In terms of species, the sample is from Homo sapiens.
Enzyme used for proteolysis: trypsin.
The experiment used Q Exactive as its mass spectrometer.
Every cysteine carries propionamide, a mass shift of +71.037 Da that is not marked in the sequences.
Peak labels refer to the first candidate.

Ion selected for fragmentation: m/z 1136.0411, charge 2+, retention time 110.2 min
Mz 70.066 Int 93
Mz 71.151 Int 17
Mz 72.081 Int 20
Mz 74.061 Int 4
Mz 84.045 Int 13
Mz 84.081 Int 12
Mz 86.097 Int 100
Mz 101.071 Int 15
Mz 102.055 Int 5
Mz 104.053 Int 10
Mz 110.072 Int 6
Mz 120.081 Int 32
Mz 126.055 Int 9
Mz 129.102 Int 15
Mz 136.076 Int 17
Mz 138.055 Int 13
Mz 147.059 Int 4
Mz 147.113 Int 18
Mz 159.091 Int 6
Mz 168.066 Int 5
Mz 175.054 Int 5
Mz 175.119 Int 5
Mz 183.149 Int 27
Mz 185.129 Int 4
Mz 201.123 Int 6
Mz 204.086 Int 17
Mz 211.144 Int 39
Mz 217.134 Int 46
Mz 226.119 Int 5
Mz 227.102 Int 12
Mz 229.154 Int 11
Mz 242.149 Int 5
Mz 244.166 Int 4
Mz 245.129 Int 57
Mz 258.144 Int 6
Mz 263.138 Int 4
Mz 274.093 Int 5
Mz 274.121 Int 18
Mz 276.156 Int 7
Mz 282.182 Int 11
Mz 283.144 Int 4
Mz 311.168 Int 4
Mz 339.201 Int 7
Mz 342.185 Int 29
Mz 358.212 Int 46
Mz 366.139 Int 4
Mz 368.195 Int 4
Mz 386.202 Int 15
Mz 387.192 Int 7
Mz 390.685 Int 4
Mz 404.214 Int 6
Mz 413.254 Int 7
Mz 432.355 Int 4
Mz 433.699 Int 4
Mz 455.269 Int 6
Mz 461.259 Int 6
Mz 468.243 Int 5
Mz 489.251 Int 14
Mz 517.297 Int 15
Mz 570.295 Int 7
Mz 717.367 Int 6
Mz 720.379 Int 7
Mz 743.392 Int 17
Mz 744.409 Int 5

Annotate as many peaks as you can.
147.113 -> y1 | 276.156 -> y2 | 404.214 -> y3 | 517.297 -> y4 | 743.392 -> y6 | 245.129 -> b2 | 358.212 -> b3 | 489.251 -> b4 | 717.367 -> b6 | 129.102 -> y1-H2O | 258.144 -> y2-H2O | 386.202 -> y3-H2O | 387.192 -> y3-NH3 | 217.134 -> a2 | 461.259 -> a4 | 183.149 -> internal PL-CO | 211.144 -> internal PL | 227.102 -> internal PE | 242.149 -> internal LQ | 342.185 -> internal PLM | 455.269 -> internal PLML | 468.243 -> internal PELQ | 570.295 -> internal PLMLD | 70.066 -> immonium P | 74.061 -> immonium T | 84.045 -> immonium E-H2O | 84.081 -> immonium K-NH3 | 86.097 -> immonium L/I | 101.071 -> immonium Q | 102.055 -> immonium E | 104.053 -> immonium M | 120.081 -> immonium F | 136.076 -> immonium Y

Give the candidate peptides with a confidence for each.
FPLMLDMYELCTPELQEK
Certainty: 99%

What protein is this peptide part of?
Ubiquitin carboxyl-terminal hydrolase 14 (USP14, P54578), residues 349 to 366.

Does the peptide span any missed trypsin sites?
There are none.